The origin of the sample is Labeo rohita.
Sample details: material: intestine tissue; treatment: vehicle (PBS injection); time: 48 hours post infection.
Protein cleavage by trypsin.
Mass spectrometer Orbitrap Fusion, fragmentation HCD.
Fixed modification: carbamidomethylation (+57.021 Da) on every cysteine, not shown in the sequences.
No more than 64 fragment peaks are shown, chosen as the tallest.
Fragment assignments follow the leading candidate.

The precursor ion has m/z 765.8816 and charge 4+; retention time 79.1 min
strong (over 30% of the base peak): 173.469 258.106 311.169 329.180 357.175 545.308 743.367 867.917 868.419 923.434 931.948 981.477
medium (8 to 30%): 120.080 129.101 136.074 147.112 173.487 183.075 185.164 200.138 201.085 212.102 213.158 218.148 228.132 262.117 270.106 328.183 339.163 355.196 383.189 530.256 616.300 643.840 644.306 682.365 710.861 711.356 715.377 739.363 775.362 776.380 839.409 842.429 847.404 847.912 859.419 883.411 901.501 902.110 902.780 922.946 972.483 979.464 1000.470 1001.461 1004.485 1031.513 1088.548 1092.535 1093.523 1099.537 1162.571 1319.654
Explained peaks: 147.11 = y1 +K | 218.15 = y2 +A | 545.31 = y5 +PMV | 682.37 = y6 +H | 979.46 = y8 +CH | 1092.54 = y9 +L | 1319.65 = y12 +GGL | 710.86 = y13^2+ +T | 839.41 = y16^2+ +GAE | 867.92 = y17^2+ +G | 931.95 = y18^2+ +Q | 981.48 = y19^2+ +V | 902.11 = y26^3+ | 201.09 = b2 +EA | 258.11 = b3 +G | 357.18 = b4 +V | 739.36 = b8 | 1000.47 = b10 +FN | 1099.54 = b11 +V | 129.10 = y1-18 | 200.14 = y2-18 | 922.95 = y18-18^2+ | 923.43 = y18-17^2+ | 972.48 = y19-18^2+ | 183.08 = b2-18 | 339.16 = b4-18 | 868.42 = b9-18 | 329.18 = a4 | 228.13 = int VQ | 262.12 = int FN | 270.11 = int PDG | 383.19 = int PDGL | 530.26 = int PDGLF | 120.08 = F immonium | 711.36 = y13^2+ M+1
Candidate: EAGVPDGLFNVVQGGAETGGLLCHHPMVAK
Estimated confidence: 99%
Could also be: n/a
PTMs: only the fixed ones
Calculated monoisotopic mass: 3059.4957 Da
Cleavages seen: 17 of 29
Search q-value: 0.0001